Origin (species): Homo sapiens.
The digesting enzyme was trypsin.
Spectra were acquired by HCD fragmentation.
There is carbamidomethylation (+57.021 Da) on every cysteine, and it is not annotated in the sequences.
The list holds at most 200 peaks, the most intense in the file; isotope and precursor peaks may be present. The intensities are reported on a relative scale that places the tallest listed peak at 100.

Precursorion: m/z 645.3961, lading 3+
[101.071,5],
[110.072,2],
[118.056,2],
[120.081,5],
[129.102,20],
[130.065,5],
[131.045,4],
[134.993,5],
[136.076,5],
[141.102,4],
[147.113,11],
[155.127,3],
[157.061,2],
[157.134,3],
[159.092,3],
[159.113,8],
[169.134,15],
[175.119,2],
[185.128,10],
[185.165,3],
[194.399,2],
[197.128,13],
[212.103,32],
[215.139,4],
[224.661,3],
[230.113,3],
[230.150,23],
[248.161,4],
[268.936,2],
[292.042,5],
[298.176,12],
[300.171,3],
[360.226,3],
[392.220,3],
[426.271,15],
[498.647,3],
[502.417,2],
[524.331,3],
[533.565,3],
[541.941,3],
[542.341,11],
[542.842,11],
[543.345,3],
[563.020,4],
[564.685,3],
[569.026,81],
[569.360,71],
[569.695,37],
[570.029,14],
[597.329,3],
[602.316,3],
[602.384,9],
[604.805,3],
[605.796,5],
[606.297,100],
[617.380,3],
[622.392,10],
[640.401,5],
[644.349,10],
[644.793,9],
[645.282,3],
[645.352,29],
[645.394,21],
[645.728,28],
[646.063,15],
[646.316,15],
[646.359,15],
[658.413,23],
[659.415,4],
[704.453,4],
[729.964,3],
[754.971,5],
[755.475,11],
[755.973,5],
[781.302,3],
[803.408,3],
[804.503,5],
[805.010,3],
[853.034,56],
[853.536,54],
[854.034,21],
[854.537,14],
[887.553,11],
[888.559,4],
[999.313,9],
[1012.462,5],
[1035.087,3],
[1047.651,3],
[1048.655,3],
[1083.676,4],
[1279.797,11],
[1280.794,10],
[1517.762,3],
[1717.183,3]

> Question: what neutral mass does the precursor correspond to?
Applying (m/z − 1.00728) × 3 yields 1933.166 Da.

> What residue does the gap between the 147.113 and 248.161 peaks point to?
Spacing 101.048 -> threonine (T), residue mass 101.048.

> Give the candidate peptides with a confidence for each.
* [Carbamyl]-SVPVTKPVPVTKPITVTK (0.99)

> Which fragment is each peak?
569.026 -> y16+++ | 569.360 -> y16+++ iso1 | 853.034 -> y16++ | 853.536 -> y16++ iso1 | 569.695 -> y16+++ iso2 | 212.103 -> b2-H2O | 645.728 -> p+++ iso1 | 230.150 -> y2-H2O | 658.413 -> y6 | 645.394 -> p+++ | 854.034 -> y16++ iso2 | 129.102 -> y1-H2O | 426.271 -> int. PVTK | 646.063 -> p+++ iso2 | 854.537 -> y16++ iso3 | 570.029 -> y16+++ iso3 | 298.176 -> int. PVT | 1279.797 -> y12 | 887.553 -> y8 | 542.842 -> y10++ iso1 | 542.341 -> y10++ | 147.113 -> y1 | 622.392 -> int. PVTKPV | 1280.794 -> y12 iso1 | 754.971 -> y14++ | 640.401 -> y12++ | 804.503 -> y15++ | 248.161 -> y2 | 704.453 -> y13++ | 1083.676 -> y10 | 659.415 -> y6 iso1 | 131.045 -> b1 | 888.559 -> y8 iso1 | 805.010 -> y15++ iso1 | 230.113 -> b2 | 543.345 -> y10++ iso2